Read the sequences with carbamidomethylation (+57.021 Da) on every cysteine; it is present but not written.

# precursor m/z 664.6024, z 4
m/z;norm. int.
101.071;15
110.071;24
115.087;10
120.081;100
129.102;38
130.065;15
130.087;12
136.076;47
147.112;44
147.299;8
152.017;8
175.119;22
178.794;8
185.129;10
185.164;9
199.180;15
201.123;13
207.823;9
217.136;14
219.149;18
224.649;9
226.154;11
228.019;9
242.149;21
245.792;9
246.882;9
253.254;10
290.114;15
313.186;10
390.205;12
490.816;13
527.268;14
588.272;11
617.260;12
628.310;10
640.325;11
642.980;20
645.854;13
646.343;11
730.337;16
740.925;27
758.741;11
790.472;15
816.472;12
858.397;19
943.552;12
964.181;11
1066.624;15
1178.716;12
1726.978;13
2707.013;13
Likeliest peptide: EDRESLQM[+15.9949]AVGPFLHILESNLLK
ID confidence: 90%
Next best: nothing close
Monoisotopic mass: 2654.3738 Da; Precursor mass error: +2.5 ppm; Intensity explained: 42%; Bonds covered: 8 of 22; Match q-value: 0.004; From protein: Lysophosphatidic acid phosphatase type 6 (ACP6, Q9NPH0); Location: 292-314; Neutral mass: 2654.380 Da; Residues whose order the peaks leave open: E1-S5, M8-A9, G11-L14, H15-I16, L17-L22
Explained peaks: 101.071 imm. Q, 110.071 imm. H, 120.081 imm. F, 129.102 y1-H2O, 130.087 y1-NH3, 147.112 y1, 588.272 b10 2+, 617.260 b5, 730.337 b6, 740.925 y13 2+, 790.472 y14 2+, 816.472 y7, 858.397 b7, 1066.624 y9

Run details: Sample organism: Homo sapiens. Sample details: strain: VCaP; material: prostate cancer cell line. Peptides were generated by digestion with trypsin. The mass spectrometer used was Q Exactive Plus, with HCD as the fragmentation method.